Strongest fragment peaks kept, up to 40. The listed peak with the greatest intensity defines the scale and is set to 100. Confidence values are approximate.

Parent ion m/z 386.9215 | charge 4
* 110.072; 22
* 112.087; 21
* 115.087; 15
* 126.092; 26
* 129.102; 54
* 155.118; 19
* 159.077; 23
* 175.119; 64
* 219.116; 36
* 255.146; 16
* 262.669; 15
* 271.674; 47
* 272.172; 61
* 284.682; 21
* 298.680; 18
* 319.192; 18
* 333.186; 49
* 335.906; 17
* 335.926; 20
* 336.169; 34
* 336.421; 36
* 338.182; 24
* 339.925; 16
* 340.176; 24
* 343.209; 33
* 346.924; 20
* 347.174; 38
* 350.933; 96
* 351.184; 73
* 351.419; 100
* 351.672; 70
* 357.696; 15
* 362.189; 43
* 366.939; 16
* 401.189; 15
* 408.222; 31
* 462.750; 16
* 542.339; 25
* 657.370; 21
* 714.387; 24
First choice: none found
Neutral mass: 1543.657 Da

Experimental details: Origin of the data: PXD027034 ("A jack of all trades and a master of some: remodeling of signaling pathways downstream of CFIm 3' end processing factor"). Taxon: Homo sapiens. Recorded for this sample: material: cultured cells (cell line). Spectrometer: Q Exactive HF.